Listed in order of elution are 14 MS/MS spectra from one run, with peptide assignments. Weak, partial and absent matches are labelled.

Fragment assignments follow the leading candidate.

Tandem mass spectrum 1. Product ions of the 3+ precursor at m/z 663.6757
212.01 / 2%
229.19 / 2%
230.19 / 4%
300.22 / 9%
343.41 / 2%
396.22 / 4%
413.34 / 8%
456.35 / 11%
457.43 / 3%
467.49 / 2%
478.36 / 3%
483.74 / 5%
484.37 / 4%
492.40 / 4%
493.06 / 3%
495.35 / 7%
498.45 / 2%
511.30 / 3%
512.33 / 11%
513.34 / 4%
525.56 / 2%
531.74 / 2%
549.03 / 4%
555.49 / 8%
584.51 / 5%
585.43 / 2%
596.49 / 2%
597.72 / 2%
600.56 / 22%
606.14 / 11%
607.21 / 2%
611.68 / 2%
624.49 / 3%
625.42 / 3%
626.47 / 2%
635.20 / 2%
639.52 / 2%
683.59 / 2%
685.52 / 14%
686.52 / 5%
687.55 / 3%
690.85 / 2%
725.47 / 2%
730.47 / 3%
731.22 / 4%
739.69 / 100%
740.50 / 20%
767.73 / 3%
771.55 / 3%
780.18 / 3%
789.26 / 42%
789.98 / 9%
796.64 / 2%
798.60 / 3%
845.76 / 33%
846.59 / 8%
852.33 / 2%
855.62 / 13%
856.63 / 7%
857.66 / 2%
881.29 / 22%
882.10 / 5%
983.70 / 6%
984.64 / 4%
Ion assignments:
555.49 → y11²⁺
739.69 → y15²⁺
789.26 → y16²⁺
845.76 → y17²⁺
881.29 → y18²⁺
229.19 → b2
300.22 → b3
413.34 → b4
512.33 → b5
396.22 → b4-NH3
495.35 → b5-NH3
513.34 → b5 13C
Suggested sequence: NNALVPGTIQVN[Deamidated]GHGGQPSK
Estimated confidence: more likely than not, 80%
Other possibilities: NNALVPGTIQ[Deamidated]VNGHGGQPSK [less likely, 5%]
The doubt is over which residue is modified.

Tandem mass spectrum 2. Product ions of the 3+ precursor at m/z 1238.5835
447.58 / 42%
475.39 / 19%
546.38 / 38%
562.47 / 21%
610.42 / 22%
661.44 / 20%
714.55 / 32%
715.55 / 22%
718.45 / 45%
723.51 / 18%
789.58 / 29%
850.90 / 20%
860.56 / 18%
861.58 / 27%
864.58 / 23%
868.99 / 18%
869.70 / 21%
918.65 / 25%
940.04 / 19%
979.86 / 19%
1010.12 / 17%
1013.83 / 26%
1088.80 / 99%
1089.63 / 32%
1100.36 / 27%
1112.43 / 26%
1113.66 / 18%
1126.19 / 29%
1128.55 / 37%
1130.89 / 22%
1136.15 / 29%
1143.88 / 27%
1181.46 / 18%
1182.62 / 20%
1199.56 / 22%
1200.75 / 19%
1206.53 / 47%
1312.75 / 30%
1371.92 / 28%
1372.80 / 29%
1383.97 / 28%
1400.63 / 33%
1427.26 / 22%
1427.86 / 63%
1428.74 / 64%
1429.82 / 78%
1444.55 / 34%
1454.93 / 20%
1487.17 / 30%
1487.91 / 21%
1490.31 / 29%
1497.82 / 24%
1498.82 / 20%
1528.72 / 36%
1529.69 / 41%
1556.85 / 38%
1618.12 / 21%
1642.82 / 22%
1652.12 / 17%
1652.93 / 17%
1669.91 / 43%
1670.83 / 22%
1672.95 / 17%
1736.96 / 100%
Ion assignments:
475.39 → y5
546.38 → y6
661.44 → y7
718.45 → y8
789.58 → y9
1088.80 → y12
1427.86 → y15
714.55 → y15²⁺
1528.72 → y16
1642.82 → y17
1487.17 → y30²⁺
1128.55 → b10
1428.74 → b13
1556.85 → b14
1669.91 → b15
1143.88 → b21²⁺
1199.56 → y13-H2O
1312.75 → y14-H2O
610.42 → b5-H2O
723.51 → b6-H2O
1089.63 → y12 13C
1200.75 → y13-H2O 13C
1529.69 → y16 13C
1670.83 → b15 13C
Suggested sequence: EIQQELSSGRNEGQLNGETNTPIEGNQAGDAAASAR picked at isotope +1
Estimated confidence: about even, 40%
Other possibilities: EIQQELSSGRNEGQLN[Deamidated]GETNTPIEGNQAGDAAASAR [less likely, 25%]; EIQQELSSGRN[Deamidated]EGQLNGETNTPIEGNQAGDAAASAR [less likely, 15%]

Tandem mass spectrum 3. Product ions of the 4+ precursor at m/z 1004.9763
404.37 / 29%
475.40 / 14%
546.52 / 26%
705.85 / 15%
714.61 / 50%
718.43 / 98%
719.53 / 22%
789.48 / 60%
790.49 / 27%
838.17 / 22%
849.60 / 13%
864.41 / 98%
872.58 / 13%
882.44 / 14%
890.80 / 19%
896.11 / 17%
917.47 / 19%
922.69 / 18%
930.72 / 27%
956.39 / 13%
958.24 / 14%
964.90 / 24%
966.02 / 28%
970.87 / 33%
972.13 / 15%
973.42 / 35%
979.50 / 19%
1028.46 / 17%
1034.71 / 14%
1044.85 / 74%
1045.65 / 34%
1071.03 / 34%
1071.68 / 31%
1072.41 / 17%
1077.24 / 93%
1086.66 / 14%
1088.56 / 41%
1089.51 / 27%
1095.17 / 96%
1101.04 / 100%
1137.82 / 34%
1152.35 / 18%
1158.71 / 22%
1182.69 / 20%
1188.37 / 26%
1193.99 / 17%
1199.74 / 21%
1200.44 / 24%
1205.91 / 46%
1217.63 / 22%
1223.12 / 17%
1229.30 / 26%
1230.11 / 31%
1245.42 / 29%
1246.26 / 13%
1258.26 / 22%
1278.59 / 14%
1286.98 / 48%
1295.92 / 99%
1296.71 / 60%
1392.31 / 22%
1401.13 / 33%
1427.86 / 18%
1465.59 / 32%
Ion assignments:
404.37 → y4
475.40 → y5
718.43 → y8
789.48 → y9
917.47 → y10
1088.56 → y12
1217.63 → y13
1427.86 → y15
714.61 → y15²⁺
872.58 → y18²⁺
838.17 → b14²⁺
930.72 → b16²⁺
1044.85 → b18²⁺
1137.82 → b20²⁺
1188.37 → b21²⁺
1245.42 → b22²⁺
1295.92 → b23²⁺
864.41 → b23³⁺
1401.13 → b25²⁺
1465.59 → b26²⁺
1077.24 → b29³⁺
1229.30 → b35³⁺
1258.26 → b36³⁺
546.52 → y6 or b4
719.53 → y8 13C
790.49 → y9 13C
1089.51 → y12 13C
Suggested sequence: FREIQQELSSGRNEGQLN[Deamidated]GETNTPIEGNQAGDAAASAR
Estimated confidence: less likely, 30%
Other possibilities: FREIQ[Deamidated]QELSSGRNEGQLNGETNTPIEGNQAGDAAASAR [less likely, 20%]; FREIQQ[Deamidated]ELSSGRNEGQLNGETNTPIEGNQAGDAAASAR [less likely, 20%]; FREIQQELSSGRNEGQLNGETN[Deamidated]TPIEGNQAGDAAASAR [less likely, 10%]
The doubt is over which residue is modified.

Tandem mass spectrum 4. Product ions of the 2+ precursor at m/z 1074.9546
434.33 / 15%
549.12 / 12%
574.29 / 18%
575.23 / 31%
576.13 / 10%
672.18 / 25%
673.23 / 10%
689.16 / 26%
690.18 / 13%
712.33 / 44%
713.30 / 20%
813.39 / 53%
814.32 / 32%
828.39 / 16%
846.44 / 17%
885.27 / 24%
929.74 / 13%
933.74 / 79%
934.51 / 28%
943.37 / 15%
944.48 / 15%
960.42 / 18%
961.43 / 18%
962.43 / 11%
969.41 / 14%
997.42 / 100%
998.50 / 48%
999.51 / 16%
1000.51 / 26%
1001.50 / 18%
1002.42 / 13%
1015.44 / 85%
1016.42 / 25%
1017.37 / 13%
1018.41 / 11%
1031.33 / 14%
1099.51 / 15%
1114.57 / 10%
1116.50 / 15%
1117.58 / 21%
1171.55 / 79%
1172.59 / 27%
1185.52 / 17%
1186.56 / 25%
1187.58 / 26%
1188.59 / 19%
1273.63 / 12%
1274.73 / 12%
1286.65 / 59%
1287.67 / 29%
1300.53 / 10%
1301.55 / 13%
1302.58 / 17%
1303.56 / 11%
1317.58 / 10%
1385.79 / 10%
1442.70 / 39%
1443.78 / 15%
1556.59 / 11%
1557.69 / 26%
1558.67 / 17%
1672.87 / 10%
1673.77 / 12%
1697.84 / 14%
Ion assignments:
1099.51 → b11
1186.56 → b12
1273.63 → b13
Suggested sequence: YTQHGSGSGHSSSYEQHGSR
Estimated confidence: about even, 60%

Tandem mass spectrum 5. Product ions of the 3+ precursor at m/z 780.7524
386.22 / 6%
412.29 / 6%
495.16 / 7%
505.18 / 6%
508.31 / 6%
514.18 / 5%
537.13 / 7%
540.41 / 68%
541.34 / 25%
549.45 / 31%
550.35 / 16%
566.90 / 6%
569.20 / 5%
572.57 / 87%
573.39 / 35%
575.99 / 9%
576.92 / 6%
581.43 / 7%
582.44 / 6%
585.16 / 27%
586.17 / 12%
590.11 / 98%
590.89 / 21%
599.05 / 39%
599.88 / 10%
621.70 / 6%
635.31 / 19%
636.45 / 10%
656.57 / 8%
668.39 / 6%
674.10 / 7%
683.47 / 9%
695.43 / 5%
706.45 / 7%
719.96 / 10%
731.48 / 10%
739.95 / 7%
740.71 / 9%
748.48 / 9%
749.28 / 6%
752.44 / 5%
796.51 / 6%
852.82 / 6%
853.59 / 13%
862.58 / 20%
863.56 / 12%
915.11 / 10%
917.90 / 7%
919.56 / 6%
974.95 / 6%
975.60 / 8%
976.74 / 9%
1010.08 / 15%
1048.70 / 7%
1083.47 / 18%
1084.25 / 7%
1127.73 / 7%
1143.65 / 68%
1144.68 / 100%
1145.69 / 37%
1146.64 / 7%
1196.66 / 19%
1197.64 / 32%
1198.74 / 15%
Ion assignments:
635.31 → y5
748.48 → y6
862.58 → y7
975.60 → y8
1143.65 → y10
572.57 → y10²⁺
386.22 → b4
514.18 → b5
1197.64 → b12
599.05 → b12²⁺
683.47 → b14²⁺
739.95 → b15²⁺
853.59 → b17²⁺
1010.08 → b20²⁺
636.45 → y5 13C
863.56 → y7 13C
1198.74 → b12 13C
Suggested sequence: ASNIKAPGEQ[Deamidated]TVPALNLQNAFR
Estimated confidence: less likely, 35%
Other possibilities: ASNIKAPGEQTVPALNLQNAFR picked at isotope +1 [less likely, 25%]; ASN[Deamidated]IKAPGEQTVPALNLQNAFR [less likely, 15%]; ASNIKAPGEQTVPALN[Deamidated]LQNAFR [less likely, 5%]

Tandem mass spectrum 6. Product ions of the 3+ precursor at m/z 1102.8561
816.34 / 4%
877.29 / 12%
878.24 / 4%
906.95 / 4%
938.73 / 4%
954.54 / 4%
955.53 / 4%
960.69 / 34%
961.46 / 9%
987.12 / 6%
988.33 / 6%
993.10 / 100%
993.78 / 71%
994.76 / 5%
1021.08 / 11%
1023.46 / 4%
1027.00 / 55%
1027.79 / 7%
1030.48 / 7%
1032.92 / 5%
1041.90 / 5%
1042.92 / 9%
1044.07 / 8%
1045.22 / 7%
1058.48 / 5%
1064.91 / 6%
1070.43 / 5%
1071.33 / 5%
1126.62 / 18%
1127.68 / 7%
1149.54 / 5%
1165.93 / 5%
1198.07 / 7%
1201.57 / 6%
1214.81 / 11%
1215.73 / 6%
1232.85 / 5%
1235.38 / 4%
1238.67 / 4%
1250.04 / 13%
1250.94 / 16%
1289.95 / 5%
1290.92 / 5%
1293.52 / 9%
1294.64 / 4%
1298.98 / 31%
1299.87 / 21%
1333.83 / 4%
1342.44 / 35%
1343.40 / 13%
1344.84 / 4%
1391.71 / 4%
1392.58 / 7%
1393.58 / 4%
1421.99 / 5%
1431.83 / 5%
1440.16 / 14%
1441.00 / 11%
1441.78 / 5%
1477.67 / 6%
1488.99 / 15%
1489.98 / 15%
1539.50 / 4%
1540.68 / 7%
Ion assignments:
1126.62 → y10
1293.52 → y11
1477.67 → y13
1214.81 → y21²⁺
1250.04 → y22²⁺
1298.98 → y23²⁺
1342.44 → y24²⁺
1440.16 → y26²⁺
960.69 → y26³⁺
1488.99 → y27²⁺
993.10 → y27³⁺
1201.57 → b12
1127.68 → y10 13C
1294.64 → y11 13C
Suggested sequence: TQTPPVSPAPQPTEERLPSS[Phospho]PVYEDAASFK
Estimated confidence: more likely than not, 80%
Other possibilities: TQTPPVSPAPQPTEERLPS[Phospho]SPVYEDAASFK [less likely, 10%]; TQTPPVSPAPQPTEERLPSSPVY[Phospho]EDAASFK [less likely, 5%]
The doubt is over which residue is modified.

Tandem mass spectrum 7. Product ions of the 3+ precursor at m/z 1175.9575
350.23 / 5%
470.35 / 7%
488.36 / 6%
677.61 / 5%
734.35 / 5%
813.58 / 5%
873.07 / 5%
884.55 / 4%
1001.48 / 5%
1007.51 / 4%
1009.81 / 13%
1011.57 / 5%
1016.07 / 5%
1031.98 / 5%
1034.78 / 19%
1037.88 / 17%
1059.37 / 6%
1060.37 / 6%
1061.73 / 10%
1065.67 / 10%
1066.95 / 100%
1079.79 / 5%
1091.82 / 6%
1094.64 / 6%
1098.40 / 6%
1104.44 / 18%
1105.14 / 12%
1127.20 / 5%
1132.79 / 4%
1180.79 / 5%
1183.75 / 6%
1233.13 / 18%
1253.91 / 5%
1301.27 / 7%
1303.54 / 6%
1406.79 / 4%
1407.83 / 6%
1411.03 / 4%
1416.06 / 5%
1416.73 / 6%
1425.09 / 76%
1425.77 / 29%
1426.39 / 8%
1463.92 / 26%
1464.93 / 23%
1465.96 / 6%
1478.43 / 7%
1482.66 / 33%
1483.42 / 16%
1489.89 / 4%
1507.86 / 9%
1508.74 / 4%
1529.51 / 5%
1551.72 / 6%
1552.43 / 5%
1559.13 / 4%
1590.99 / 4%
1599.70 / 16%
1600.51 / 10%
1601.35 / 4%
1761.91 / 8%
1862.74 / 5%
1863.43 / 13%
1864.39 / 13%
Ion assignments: no ion series assigned
Suggested sequence: no confident match

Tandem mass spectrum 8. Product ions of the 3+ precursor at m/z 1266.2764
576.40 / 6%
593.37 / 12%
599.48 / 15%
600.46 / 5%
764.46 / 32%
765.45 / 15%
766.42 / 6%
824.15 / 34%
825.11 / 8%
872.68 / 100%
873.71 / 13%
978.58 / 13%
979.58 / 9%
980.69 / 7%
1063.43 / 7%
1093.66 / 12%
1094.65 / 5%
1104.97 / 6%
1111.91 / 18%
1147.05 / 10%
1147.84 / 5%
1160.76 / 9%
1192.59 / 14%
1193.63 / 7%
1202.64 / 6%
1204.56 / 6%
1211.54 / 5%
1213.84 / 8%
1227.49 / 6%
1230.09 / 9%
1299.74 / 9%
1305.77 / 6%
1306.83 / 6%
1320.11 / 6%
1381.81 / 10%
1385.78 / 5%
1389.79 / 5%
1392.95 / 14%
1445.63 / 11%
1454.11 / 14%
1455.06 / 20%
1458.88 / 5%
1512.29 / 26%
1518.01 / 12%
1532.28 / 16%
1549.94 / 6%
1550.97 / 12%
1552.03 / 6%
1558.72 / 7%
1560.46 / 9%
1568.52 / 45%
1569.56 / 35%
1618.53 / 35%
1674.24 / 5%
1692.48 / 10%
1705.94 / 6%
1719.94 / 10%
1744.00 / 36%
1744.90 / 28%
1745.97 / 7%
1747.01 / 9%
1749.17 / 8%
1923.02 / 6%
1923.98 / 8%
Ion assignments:
593.37 → y5
764.46 → y7
978.58 → y9
1093.66 → y10
1192.59 → y11
1305.77 → y12
1549.94 → y14
824.15 → y15²⁺
1744.00 → y16
872.68 → y16²⁺
1111.91 → y20²⁺
1211.54 → y22²⁺
1455.06 → y26²⁺
1512.29 → y27²⁺
1568.52 → y28²⁺
1618.53 → y29²⁺
1749.17 → y31²⁺
1204.56 → y32³⁺
1923.02 → b17
1719.94 → b31²⁺
576.40 → y5-NH3
1558.72 → b14-NH3
1147.05 → y21²⁺ or b31³⁺
765.45 → y7 13C
979.58 → y9 13C
1094.65 → y10 13C
1193.63 → y11 13C
1306.83 → y12 13C
1744.90 → y16 13C
1923.98 → b17 13C
Suggested sequence: DANNFVLDEQTQQ[Deamidated]APHLMPPPFLVDVDGNPHPSR
Estimated confidence: less likely, 35%
Other possibilities: DANNFVLDEQ[Deamidated]TQQAPHLMPPPFLVDVDGNPHPSR [less likely, 20%]; DANNFVLDEQTQ[Deamidated]QAPHLMPPPFLVDVDGNPHPSR [less likely, 15%]
The doubt is over which residue is modified.

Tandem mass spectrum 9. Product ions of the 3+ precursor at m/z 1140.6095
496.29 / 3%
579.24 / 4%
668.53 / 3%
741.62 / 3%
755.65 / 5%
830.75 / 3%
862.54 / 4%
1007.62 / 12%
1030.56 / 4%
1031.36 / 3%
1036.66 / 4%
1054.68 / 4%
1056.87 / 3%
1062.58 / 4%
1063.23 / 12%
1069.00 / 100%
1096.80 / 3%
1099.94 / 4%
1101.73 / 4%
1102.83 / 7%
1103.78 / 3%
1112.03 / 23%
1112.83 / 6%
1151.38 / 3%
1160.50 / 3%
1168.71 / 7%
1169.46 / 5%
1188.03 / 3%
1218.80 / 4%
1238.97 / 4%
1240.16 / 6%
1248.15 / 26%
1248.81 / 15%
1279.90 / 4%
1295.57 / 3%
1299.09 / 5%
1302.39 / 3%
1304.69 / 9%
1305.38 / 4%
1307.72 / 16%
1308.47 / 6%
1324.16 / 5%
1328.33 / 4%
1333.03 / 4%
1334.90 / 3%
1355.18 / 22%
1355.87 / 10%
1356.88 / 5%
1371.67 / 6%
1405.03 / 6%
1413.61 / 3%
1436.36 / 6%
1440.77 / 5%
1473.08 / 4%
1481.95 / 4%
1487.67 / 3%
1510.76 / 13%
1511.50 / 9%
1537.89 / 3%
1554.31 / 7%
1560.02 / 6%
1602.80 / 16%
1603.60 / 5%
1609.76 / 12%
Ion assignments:
755.65 → y7
1334.90 → y12
1481.95 → y13
1112.03 → y20²⁺
1248.15 → y23²⁺
1304.69 → y24²⁺
1355.18 → y25²⁺
1405.03 → y26²⁺
1510.76 → y28²⁺
1007.62 → y28³⁺
1554.31 → y29²⁺
1602.80 → y30²⁺
1069.00 → y30³⁺
Suggested sequence: NTPSPDVTLGTNPGTEDIQ[Deamidated]FPIQKIPLGLDLK
Estimated confidence: about even, 50%
Other possibilities: NTPSPDVTLGTN[Deamidated]PGTEDIQFPIQKIPLGLDLK [less likely, 25%]; NTPSPDVTLGTNPGTEDIQFPIQ[Deamidated]KIPLGLDLK [less likely, 5%]
The doubt is over which residue is modified.

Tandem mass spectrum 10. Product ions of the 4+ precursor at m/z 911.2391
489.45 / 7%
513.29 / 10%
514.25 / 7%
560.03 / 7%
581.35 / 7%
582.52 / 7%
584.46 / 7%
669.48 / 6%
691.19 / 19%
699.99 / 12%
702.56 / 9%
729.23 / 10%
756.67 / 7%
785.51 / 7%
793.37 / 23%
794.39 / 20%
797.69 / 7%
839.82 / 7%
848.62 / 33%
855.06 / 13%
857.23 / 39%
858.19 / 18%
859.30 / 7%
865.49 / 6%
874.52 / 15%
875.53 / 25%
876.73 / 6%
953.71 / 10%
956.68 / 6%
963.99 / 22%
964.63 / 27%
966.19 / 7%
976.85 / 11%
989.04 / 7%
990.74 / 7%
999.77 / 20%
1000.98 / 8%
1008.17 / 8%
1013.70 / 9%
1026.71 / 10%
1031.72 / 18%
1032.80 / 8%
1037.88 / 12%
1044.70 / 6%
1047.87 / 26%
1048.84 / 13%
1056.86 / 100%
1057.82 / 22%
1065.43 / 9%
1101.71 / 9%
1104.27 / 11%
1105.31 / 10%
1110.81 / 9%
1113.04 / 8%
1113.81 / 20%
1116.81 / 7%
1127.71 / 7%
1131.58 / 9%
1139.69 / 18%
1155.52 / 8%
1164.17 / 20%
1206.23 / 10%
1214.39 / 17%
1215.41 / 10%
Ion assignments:
956.68 → y9
857.23 → y15²⁺
963.99 → y17²⁺
999.77 → y18²⁺
1056.86 → y19²⁺
1113.04 → y20²⁺
513.29 → b5
1101.71 → b11
Suggested sequence: LTAQVASLTSELTTLNATIQQQDQELAGLKQQAK picked at isotope +1
Estimated confidence: about even, 40%
Other possibilities: LTAQVASLTSELTTLNATIQQQ[Deamidated]DQELAGLKQQAK [less likely, 10%]; LTAQVASLTSELTTLNATIQQ[Deamidated]QDQELAGLKQQAK [less likely, 10%]; LTAQVASLTSELTTLNATIQQQDQ[Deamidated]ELAGLKQQAK [less likely, 5%]

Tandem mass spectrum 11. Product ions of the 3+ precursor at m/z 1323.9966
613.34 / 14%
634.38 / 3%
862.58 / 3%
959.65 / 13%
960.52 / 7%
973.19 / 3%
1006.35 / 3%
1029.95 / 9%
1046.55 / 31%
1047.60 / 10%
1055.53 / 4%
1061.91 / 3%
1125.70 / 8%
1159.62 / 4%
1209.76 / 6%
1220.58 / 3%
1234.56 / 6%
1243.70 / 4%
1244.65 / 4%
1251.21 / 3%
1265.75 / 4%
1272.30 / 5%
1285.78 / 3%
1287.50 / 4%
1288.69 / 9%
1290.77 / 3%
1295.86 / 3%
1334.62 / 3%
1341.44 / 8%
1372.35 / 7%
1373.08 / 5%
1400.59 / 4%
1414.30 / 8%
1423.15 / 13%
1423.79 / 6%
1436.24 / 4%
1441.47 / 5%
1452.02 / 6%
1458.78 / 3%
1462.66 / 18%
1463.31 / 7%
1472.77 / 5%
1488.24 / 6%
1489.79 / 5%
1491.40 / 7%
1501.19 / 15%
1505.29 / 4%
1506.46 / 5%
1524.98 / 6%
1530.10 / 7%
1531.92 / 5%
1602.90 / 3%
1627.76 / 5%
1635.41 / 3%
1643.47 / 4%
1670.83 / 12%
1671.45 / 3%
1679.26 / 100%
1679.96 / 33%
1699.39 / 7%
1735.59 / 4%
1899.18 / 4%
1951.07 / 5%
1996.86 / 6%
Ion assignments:
634.38 → y5
862.58 → y7
959.65 → y8
1046.55 → y9
1159.62 → y10
1288.69 → y11
1531.92 → y13
1602.90 → y14
1029.95 → y18²⁺
1423.15 → y26²⁺
1472.77 → y27²⁺
1501.19 → y28²⁺
1679.26 → y31²⁺
613.34 → b5
1125.70 → b10
1400.59 → b13
1462.66 → b27²⁺
1506.46 → b28²⁺
960.52 → y8 13C
1047.60 → y9 13C
Suggested sequence: EEQLIPQMGVTSSGLNQVLSQQAN[Deamidated]QEISPLDSMIQR
Estimated confidence: about even, 45%
Other possibilities: EEQLIPQMGVTSSGLNQVLSQQANQ[Deamidated]EISPLDSMIQR [less likely, 25%]; EEQLIPQMGVTSSGLN[Deamidated]QVLSQQANQEISPLDSMIQR [less likely, 5%]; EEQLIPQMGVTSSGLNQVLSQ[Deamidated]QANQEISPLDSMIQR [less likely, 5%]
The doubt is over which residue is modified.

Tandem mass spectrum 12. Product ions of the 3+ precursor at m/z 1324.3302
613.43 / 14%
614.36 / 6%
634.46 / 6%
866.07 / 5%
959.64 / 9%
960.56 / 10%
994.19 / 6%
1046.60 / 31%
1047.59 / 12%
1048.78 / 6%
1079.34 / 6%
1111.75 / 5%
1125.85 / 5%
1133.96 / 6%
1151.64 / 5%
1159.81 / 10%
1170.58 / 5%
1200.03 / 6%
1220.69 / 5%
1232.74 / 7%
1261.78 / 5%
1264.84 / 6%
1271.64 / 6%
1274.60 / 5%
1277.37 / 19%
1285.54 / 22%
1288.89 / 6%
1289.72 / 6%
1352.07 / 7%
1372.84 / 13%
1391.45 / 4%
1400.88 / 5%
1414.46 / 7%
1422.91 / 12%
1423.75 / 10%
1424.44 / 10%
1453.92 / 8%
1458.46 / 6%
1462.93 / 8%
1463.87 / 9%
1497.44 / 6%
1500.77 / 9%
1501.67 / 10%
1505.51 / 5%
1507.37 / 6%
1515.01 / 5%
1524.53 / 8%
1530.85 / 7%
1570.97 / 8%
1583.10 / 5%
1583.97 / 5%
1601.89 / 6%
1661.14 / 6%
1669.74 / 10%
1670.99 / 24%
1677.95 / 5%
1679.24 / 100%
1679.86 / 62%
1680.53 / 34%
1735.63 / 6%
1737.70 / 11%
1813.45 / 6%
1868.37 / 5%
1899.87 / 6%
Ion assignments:
634.46 → y5
959.64 → y8
1046.60 → y9
1159.81 → y10
1288.89 → y11
1530.85 → y13
1601.89 → y14
1079.34 → y19²⁺
1285.54 → y23²⁺
1422.91 → y26²⁺
1500.77 → y28²⁺
1679.24 → y31²⁺
1735.63 → y32²⁺
613.43 → b5
1400.88 → b13
1570.97 → b15
1277.37 → b24²⁺
1111.75 → b21-H2O²⁺
614.36 → b5 13C
1047.59 → y9 13C
1289.72 → y11 13C
Suggested sequence: EEQLIPQMGVTSSGLNQVLSQQANQEISPLDSMIQR picked at isotope +2
Estimated confidence: more likely than not, 70%
Other possibilities: EEQLIPQMGVTSSGLN[Deamidated]QVLSQQANQEISPLDSMIQR picked at isotope +1 [less likely, 10%]
The extra dalton could be deamidation or an isotope peak.

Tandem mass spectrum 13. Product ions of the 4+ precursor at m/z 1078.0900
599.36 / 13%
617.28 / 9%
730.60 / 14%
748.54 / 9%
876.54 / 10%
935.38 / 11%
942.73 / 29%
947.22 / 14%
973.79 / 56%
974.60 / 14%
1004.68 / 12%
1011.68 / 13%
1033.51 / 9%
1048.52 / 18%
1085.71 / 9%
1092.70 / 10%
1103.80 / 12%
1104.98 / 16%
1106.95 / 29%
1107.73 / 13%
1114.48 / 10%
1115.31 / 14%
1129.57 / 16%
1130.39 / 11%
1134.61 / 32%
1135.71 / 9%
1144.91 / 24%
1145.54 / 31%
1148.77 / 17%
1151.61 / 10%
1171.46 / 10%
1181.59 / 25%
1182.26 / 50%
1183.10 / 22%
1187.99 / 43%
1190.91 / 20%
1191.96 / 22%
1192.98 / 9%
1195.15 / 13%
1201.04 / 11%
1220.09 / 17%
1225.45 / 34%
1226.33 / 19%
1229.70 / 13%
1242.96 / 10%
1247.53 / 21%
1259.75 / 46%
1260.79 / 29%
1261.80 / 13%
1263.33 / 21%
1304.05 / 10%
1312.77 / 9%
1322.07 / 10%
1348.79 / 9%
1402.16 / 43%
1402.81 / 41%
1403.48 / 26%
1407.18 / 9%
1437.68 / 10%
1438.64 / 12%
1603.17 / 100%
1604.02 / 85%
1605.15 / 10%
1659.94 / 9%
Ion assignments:
1033.51 → y8
1259.75 → y10
947.22 → y16²⁺
1004.68 → y17²⁺
1190.91 → y21²⁺
1247.53 → y22²⁺
1304.05 → y23²⁺
1402.16 → y25²⁺
1437.68 → y26²⁺
1603.17 → y29²⁺
1144.91 → y31³⁺
1225.45 → y33³⁺
748.54 → b7
876.54 → b8
1103.80 → b10
1145.54 → y9-NH3
617.28 → b6-H2O
1106.95 → y30³⁺ or b21²⁺
1260.79 → y10 13C
Suggested sequence: ATFTTLLQNIPSFAPVLLLATSDKPHSALPEEVQELFIR picked at isotope +2
Estimated confidence: more likely than not, 75%
Other possibilities: ATFTTLLQNIPSFAPVLLLATSDKPHSALPEEVQ[Deamidated]ELFIR picked at isotope +1 [less likely, 10%]
The extra dalton could be deamidation or an isotope peak.

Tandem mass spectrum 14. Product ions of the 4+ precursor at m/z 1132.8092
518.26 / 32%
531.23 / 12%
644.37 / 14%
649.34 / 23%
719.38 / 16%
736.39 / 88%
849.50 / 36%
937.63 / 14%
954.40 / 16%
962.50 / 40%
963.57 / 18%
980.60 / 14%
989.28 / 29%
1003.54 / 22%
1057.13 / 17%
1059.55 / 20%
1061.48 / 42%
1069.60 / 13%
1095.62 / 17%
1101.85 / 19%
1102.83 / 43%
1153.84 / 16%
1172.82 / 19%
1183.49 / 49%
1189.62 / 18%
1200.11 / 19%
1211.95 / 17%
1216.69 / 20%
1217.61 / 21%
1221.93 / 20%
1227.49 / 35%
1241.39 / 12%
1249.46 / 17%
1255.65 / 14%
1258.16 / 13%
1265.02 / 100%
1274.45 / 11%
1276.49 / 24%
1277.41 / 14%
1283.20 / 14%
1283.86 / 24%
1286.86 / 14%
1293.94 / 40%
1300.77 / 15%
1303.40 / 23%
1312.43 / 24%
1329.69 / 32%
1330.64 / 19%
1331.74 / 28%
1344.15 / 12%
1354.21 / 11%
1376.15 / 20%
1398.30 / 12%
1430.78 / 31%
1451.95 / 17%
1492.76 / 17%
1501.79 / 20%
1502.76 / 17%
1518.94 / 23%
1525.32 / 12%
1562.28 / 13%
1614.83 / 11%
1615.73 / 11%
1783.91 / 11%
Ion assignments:
518.26 → y4
649.34 → y5
736.39 → y6
849.50 → y7
962.50 → y8
1061.48 → y9
1492.76 → y13
1312.43 → y23²⁺
1376.15 → y24²⁺
954.40 → b8
1069.60 → b9
1216.69 → b10
1329.69 → b11
1430.78 → b12
1501.79 → b13
1614.83 → b14
1153.84 → b20²⁺
1217.61 → b21²⁺
1283.20 → b22²⁺
1398.30 → b24²⁺
1518.94 → b26²⁺
1562.28 → b27²⁺
1783.91 → b31²⁺
1276.49 → y22²⁺ or y11
963.57 → y8 13C
1330.64 → b11 13C
1502.76 → b13 13C
1615.73 → b14 13C
Suggested sequence: LDNLQQEIDFLTALYQAELSQMQ[Deamidated]TQISETNVILSMDNNR
Estimated confidence: about even, 45%
Other possibilities: LDNLQQEIDFLTALYQAELSQMQTQ[Deamidated]ISETNVILSMDNNR [less likely, 15%]; LDNLQQEIDFLTALYQAELSQMQTQISETNVILSMDNNR picked at isotope +1 [less likely, 10%]; LDNLQQEIDFLTALYQAELSQ[Deamidated]MQTQISETNVILSMDNNR [less likely, 5%]

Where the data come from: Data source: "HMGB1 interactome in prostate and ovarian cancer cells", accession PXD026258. Origin (species): Homo sapiens. Experimental condition: material: cancer cells. The protein sample was treated with trypsin for digestion. Instrument used: LTQ Orbitrap Velos. Fragmentation used: CID. Fragment masses are of low resolution, good to about 0.5 m/z.